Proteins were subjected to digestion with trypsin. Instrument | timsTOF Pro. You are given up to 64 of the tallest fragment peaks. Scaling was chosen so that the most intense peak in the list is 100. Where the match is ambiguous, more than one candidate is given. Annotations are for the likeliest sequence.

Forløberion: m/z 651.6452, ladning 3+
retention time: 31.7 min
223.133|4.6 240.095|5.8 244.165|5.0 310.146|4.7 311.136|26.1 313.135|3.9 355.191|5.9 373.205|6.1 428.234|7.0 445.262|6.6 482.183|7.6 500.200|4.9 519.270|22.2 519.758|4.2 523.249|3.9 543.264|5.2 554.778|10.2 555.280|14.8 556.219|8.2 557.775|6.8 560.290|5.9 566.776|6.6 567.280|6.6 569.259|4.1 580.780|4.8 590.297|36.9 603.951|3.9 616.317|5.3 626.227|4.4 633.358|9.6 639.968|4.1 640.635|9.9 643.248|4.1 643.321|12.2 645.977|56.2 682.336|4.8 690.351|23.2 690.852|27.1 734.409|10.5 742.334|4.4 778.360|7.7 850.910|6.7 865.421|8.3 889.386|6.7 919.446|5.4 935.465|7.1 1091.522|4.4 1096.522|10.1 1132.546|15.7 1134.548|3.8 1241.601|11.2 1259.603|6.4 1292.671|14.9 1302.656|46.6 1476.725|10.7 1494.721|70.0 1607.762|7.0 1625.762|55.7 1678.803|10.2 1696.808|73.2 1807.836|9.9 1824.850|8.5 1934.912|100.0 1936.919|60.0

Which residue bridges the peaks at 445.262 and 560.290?
Gap of 115.028 observed, consistent with residue mass 115.027 for aspartate (D).

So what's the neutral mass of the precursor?
The m/z less the proton mass (1.00728), all multiplied by 3, is 1951.914 Da.

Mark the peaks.
445.262 y3+
223.133 y3++
560.290 y4+
865.421 y7+
554.778 y10++
590.297 y11++
1292.671 y12+
690.351 y13++
1494.721 y14+
1625.762 y15+
1696.808 y16+
1824.850 y17+
428.234 y3-NH3+
543.264 y4-NH3+
919.446 y8-NH3+
1091.522 y10-NH3+
1476.725 y14-H2O+
1607.762 y15-H2O+
1678.803 y16-H2O+
1807.836 y17-NH3+
240.095 b2-NH3+
310.146 b3-H2O+
311.136 b3-NH3+
556.219 b5-H2O+
643.248 b6-H2O+
645.977 prec-NH3+++
690.852 y13++ M+1

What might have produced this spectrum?
QQAMDSIAATAAAYDNRR 99%

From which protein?
M61 glycyl aminopeptidase (CCNA_03146, A0A0H3CCH2), residues 386 to 403.